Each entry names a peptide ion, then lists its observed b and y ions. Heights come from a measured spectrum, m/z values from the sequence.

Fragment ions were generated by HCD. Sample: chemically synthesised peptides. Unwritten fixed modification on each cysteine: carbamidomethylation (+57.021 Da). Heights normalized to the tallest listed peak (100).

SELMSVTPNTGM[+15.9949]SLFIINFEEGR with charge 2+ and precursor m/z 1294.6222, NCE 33
175.119 25 y1
217.082 86 b2
232.140 32 y2
330.166 100 b3
361.183 29 y3
461.206 9 b4
490.226 21 y4
548.238 10 b5
637.294 24 y5
647.307 6 b6
748.355 11 b7
751.337 81 y6
864.421 80 y7
920.949 14 y16^2
971.472 7 y17^2
977.505 50 y8
1124.573 58 y9
1237.658 20 y10
1324.690 29 y11
1471.725 8 y12
1528.746 7 y13
1743.837 7 y15
1840.890 34 y16
1941.938 13 y17

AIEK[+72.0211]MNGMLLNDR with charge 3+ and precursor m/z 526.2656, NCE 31
175.119 41 y1
185.128 21 b2
259.140 5 y4^2
290.146 8 y2
315.682 7 y5^2
380.189 1 b6^2
381.202 3 y6^2
404.189 58 y3
408.700 7 b7^2
514.287 12 b4
517.273 100 y4
630.357 81 y5
645.328 6 b5
759.371 1 b6
761.397 7 y6
816.392 22 b7
818.419 8 y7
932.462 4 y8
947.432 7 b8
1060.517 1 b9
1063.502 6 y9

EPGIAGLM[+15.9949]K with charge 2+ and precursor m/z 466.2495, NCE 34
147.113 79 y1
227.103 13 b2
294.148 40 y2
401.728 9 y8^2
407.232 7 y3
464.254 42 y4
535.291 100 y5
648.375 66 y6
705.396 31 y7
802.449 18 y8

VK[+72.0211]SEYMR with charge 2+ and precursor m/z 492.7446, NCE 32
175.119 14 y1
300.192 17 b2
306.159 2 y2
387.224 2 b3
443.210 12 y6^2
469.223 9 y3
516.266 1 b4
598.265 9 y4
679.330 1 b5
685.297 100 y5
885.413 28 y6

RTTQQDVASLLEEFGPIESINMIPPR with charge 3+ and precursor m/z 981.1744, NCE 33
175.119 38 y1
272.172 6 y2
369.224 100 y3
482.309 8 y4
727.392 8 y6
730.348 16 b6
829.416 10 b7
900.453 16 b8
927.508 12 y8
943.486 6 b17^2
987.485 10 b9
1056.551 17 y9
1057.054 8 y19^2
1100.569 36 b10
1266.688 28 y11
1323.709 24 y12
1342.684 10 y24^2
1342.696 10 b12
1470.777 6 y13
1471.739 15 b13
1618.807 7 b14
1675.829 11 b15
1728.863 6 y15

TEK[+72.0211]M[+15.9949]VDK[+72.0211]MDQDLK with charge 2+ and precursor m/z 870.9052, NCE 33
147.113 86 y1
260.197 37 y2
431.214 100 b3
749.350 46 y6
949.466 59 y7
1064.493 76 y8
1163.561 67 y9

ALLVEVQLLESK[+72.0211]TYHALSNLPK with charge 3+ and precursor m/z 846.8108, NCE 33
147.113 17 y1
185.128 100 b2
244.166 84 y2
298.213 80 b3
357.250 10 y3
397.281 12 b4
471.293 5 y4
526.324 17 b5
558.325 19 y5
625.392 4 b6
671.409 16 y6
715.886 21 y12^2
742.446 19 y7
780.407 17 y13^2
836.949 34 y14^2
879.505 22 y8
893.491 29 y15^2
957.520 20 y16^2
1007.054 17 y17^2
1042.568 18 y9
1071.576 25 y18^2
1121.110 15 y19^2
1143.616 24 y10
1177.652 5 y20^2
1343.732 12 y11
1430.764 38 y12
1559.806 37 y13
1672.891 17 y14
1785.974 7 y15

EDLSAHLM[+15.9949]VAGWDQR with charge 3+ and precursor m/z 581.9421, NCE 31
175.119 91 y1
245.077 27 b2
302.646 1 y4^2
303.178 86 y2
327.148 7 b6^2
358.161 6 b3
366.675 3 y6^2
416.209 7 y7^2
418.204 15 y3
546.269 21 y9^2
604.284 17 y4
614.798 12 y10^2
650.317 20 y11^2
661.305 100 y5
663.811 6 b12^2
693.833 22 y12^2
732.342 37 y6
750.375 13 y13^2
807.888 4 y14^2
831.411 18 y7
913.408 1 b8
978.446 23 y8
1083.514 4 b10
1091.530 12 y9
1614.769 2 y14

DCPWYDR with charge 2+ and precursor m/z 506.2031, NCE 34
175.119 31 y1
276.065 14 b2
290.146 4 y2
368.674 21 y5^2
453.209 19 y3
639.289 29 y4
736.341 100 y5

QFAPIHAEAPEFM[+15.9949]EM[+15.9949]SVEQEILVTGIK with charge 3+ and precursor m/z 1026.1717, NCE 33
147.113 100 y1
260.197 55 y2
317.218 45 y3
418.266 88 y4
517.334 53 y5
630.419 56 y6
743.503 34 y7
965.484 50 b9
1000.604 50 y9
1129.646 90 y10
1191.579 48 b11
1228.715 40 y11
1315.747 55 y12
1738.860 87 y15

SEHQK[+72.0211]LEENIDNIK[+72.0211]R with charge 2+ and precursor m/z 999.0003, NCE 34
175.119 58 y1
354.141 67 b3
375.235 18 y2
482.199 62 b4
602.362 68 y4
682.315 58 b5
717.389 30 y5
795.400 27 b6
830.473 17 y6
890.963 38 y13^2
924.442 12 b7
944.516 47 y7
1073.559 34 y8
1202.601 94 y9
1315.685 100 y10
1515.801 61 y11
1643.860 36 y12

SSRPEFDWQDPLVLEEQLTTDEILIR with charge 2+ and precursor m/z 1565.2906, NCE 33
175.119 25 y1
288.203 5 y2
331.172 14 b3
401.287 5 y3
514.371 7 y4
557.268 8 b5
643.414 41 y5
819.363 71 b7
960.536 7 y8
1201.679 6 y10
1248.528 100 b10
1330.721 5 y11
1572.848 5 y13
1882.053 41 y16

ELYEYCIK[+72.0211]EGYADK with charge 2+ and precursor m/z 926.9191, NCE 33
147.113 51 y1
243.134 87 b2
262.140 39 y2
333.177 49 y3
406.197 28 b3
496.240 12 y4
535.240 21 b4
553.262 87 y5
682.304 69 y6
698.303 17 b5
882.420 100 y7
995.504 34 y8